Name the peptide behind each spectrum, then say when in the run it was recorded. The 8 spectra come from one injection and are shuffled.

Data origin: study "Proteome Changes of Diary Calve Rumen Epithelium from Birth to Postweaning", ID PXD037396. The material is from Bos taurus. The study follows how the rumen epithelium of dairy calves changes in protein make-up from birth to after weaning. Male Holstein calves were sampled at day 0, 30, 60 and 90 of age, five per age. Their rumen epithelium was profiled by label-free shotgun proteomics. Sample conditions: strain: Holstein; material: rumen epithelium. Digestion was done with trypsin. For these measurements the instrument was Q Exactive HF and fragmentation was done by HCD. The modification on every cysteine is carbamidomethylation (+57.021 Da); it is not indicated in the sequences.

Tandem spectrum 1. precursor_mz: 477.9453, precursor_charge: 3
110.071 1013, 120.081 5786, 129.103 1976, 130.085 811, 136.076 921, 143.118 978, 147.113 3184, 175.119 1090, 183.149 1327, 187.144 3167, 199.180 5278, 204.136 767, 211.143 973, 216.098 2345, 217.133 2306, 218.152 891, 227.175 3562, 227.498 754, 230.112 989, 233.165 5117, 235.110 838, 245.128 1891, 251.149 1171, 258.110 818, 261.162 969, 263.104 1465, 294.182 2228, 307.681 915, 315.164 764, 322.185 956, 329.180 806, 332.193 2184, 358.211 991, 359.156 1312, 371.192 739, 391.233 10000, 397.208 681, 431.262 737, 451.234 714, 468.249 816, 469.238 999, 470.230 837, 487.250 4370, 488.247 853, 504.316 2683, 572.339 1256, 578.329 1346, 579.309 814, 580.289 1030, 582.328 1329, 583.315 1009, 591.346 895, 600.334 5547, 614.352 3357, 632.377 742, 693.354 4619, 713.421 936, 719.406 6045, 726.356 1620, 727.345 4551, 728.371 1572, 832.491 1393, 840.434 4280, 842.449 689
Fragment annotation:
147.11,y1
294.18,y2
391.23,y3
504.32,y4
632.38,y5
719.41,y6
832.49,y7
358.21,b3
487.25,b4
600.33,b5
713.42,b6
129.10,y1-H2O
130.09,y1-NH3
469.24,b4-H2O
582.33,b5-H2O
583.32,b5-NH3
572.34,a5
329.18,internal LSQ
359.16,internal TQE
371.19,internal QEL
120.08,imm(F)
Putative peptide: KTQELLSQLPFK, high, 99%
Retention time: 41.2 min

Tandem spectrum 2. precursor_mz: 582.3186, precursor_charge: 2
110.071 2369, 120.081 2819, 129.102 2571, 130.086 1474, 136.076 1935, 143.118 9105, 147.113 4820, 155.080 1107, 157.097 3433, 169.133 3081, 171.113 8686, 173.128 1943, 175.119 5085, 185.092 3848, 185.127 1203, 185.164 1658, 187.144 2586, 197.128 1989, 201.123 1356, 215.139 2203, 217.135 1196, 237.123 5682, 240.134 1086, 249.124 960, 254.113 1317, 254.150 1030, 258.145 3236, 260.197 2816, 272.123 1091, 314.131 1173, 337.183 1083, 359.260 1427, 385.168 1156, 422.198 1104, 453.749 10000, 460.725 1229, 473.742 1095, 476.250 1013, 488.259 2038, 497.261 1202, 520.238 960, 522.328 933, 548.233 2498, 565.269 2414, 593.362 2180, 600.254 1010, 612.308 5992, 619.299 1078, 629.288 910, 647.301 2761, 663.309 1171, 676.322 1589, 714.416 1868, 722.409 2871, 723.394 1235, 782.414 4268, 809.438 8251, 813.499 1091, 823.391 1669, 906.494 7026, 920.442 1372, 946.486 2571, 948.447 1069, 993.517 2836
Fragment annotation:
147.11,y1
260.20,y2
359.26,y3
522.33,y4
593.36,y5
722.41,y6
809.44,y7
906.49,y8
453.75,y8(2+)
993.52,y9
497.26,y9(2+)
171.11,b2
258.15,b3
129.10,y1-H2O
130.09,y1-NH3
488.26,y9-H2O(2+)
240.13,b3-H2O
337.18,b4-H2O
143.12,a2
157.10,internal SP-CO
173.13,internal LS-CO
185.09,internal SP
201.12,internal LS
254.11,internal SPS-H2O
272.12,internal SPS
314.13,internal PSE
385.17,internal PSEA
548.23,internal PSEAY
647.30,internal PSEAYV
136.08,imm(Y)
Putative peptide: GLSPSEAYVLK, high, 99%
Retention time: 32.2 min

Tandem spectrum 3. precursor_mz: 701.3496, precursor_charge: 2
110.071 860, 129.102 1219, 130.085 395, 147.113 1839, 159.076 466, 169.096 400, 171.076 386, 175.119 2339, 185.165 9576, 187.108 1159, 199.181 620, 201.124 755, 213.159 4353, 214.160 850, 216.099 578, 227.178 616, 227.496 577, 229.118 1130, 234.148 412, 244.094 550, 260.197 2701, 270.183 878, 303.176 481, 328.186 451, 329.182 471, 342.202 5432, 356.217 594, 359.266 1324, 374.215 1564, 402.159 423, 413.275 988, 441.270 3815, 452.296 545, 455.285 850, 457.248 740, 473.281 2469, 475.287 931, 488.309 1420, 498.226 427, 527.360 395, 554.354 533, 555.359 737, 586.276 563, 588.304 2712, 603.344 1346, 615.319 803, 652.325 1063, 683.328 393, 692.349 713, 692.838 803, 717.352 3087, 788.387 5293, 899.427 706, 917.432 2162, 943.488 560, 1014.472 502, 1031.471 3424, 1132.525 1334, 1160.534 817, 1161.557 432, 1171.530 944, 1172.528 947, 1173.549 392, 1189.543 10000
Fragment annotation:
175.12,y1
303.18,y2
374.22,y3
473.28,y4
588.30,y5
717.35,y6
788.39,y7
917.43,y8
1031.47,y9
1132.53,y10
1189.54,y11
213.16,b2
270.18,b3
899.43,y8-H2O
1171.53,y11-H2O
1172.53,y11-NH3
586.28,y11-H2O(2+)
185.17,a2
692.35,p-H2O(2+)
692.84,p-NH3(2+)
159.08,internal GT
216.10,internal TN
244.09,internal NE
402.16,internal GTNE
Putative peptide: VIGTNEAEDVAQR, high, 99%
Retention time: 19.7 min

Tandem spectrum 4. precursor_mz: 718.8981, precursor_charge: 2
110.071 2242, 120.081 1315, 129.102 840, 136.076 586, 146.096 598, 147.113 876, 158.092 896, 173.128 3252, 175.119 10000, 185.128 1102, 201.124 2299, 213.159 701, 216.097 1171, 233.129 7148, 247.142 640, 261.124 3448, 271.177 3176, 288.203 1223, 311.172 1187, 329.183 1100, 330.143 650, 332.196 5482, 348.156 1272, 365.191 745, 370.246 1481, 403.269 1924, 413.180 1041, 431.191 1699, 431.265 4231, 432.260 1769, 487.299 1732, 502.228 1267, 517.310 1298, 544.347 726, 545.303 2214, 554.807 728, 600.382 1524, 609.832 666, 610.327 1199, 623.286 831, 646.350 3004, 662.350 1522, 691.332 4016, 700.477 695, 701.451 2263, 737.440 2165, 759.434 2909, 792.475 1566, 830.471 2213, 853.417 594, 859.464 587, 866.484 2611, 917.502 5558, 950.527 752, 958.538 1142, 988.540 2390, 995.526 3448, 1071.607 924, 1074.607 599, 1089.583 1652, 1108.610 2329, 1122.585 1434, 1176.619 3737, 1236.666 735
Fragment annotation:
175.12,y1
288.20,y2
487.30,y4
600.38,y5
737.44,y6
866.48,y7
995.53,y8
1108.61,y9
554.81,y9(2+)
1236.67,y10
662.35,y11(2+)
201.12,b2
329.18,b3
158.09,y1-NH3
271.18,y2-NH3
609.83,y10-H2O(2+)
610.33,y10-NH3(2+)
311.17,b3-H2O
173.13,a2
110.07,imm(H)
Putative peptide: LSQLEEHLAQLR, high, 99%
Retention time: 35.8 min

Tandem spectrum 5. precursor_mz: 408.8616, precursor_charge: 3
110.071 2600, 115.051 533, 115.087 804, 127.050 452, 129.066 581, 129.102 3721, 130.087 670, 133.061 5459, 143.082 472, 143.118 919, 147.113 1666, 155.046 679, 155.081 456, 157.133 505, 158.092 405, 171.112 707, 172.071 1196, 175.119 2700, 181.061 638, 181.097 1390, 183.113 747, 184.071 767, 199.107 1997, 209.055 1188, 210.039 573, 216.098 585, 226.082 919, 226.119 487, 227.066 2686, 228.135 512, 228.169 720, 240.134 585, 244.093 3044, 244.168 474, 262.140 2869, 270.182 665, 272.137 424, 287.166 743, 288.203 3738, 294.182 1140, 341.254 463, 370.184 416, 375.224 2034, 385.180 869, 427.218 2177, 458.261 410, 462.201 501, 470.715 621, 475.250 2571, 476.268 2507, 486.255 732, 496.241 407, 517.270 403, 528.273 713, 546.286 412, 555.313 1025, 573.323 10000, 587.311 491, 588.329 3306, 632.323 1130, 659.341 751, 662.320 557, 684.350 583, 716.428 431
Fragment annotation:
175.12,y1
288.20,y2
517.27,y4
385.18,y6(2+)
470.72,y8(2+)
172.07,b2
158.09,y1-NH3
462.20,y8-NH3(2+)
155.05,b2-NH3
110.07,imm(H)
Putative peptide: GNLGNHDNDLR, high, 99%
Retention time: 8.9 min

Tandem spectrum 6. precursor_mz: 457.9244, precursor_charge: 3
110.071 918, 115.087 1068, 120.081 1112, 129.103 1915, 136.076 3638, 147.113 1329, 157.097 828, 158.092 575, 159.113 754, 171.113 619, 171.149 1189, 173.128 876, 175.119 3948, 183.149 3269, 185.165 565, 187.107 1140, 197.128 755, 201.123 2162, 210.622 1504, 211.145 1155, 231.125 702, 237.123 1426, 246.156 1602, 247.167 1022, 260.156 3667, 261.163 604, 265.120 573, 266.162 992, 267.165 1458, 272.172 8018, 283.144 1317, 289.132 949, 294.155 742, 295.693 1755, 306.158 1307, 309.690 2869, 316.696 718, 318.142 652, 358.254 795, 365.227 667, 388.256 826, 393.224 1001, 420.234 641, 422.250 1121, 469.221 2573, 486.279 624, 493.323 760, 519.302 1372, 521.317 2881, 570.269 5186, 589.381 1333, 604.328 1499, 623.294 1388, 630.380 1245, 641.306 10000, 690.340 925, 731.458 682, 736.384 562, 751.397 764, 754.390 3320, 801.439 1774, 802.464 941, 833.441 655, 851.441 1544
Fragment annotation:
175.12,y1
306.16,y2
469.22,y3
570.27,y4
641.31,y5
754.39,y6
851.44,y7
266.16,b2
422.25,b4
521.32,b5
261.16,b5(2+)
309.69,b6(2+)
731.46,b7
158.09,y1-NH3
289.13,y2-NH3
623.29,y5-H2O
736.38,y6-H2O
493.32,a5
129.10,internal GV-CO
157.10,internal GV
183.15,internal PL-CO
197.13,internal VP
211.15,internal PL
237.12,internal TY-CO
265.12,internal TY
294.16,internal HGV
393.22,internal HGVV
110.07,imm(H)
136.08,imm(Y)
Putative peptide: KHGVVPLATYMR, high, 99%
Retention time: 24.3 min

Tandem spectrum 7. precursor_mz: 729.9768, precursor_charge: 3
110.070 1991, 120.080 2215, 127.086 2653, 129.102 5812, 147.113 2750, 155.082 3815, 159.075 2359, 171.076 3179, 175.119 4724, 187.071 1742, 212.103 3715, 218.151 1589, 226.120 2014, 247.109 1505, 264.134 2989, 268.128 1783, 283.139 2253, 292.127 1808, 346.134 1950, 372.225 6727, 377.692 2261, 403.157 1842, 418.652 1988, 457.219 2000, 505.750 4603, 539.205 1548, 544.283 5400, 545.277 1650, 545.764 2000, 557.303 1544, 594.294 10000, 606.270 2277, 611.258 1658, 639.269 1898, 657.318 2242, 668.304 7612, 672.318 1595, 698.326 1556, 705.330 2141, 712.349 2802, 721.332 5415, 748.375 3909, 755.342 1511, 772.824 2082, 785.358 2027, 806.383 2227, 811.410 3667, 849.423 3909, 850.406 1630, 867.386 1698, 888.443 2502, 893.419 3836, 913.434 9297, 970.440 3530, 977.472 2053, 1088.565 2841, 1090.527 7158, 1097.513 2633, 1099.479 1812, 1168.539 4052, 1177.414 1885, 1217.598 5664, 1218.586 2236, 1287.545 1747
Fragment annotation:
175.12,y1
264.13,y4(2+)
698.33,y6
785.36,y7
913.43,y9
457.22,y9(2+)
970.44,y10
1099.48,y11
1287.55,y13
772.82,y16(2+)
212.10,b2
283.14,b3
110.07,imm(H)
Putative peptide: NPAVMMGAEGMEGGASGNQHSR, fairly high, 90%
Retention time: 23.9 min

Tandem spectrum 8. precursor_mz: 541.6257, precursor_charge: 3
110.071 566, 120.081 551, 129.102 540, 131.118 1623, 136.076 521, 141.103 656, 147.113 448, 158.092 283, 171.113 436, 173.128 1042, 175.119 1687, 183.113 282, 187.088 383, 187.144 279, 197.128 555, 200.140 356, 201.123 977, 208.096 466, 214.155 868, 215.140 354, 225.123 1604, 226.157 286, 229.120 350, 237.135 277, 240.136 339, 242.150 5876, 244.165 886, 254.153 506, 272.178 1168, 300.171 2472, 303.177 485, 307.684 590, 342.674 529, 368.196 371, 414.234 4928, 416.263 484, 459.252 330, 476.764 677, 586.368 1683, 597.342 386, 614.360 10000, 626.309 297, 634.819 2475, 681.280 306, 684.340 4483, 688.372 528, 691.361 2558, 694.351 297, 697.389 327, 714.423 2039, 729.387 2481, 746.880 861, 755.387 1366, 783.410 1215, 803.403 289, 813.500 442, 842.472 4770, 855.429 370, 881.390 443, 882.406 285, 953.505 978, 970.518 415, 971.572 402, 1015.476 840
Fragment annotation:
175.12,y1
416.26,y3
688.37,y6
803.40,y7
1015.48,y9
634.82,y11(2+)
691.36,y12(2+)
755.39,y13(2+)
242.15,b2
158.09,y1-NH3
626.31,y11-NH3(2+)
746.88,y13-NH3(2+)
225.12,b2-NH3
214.16,a2
Putative peptide: IQIPRPDDASNQIR, high, 99%
Retention time: 27.5 min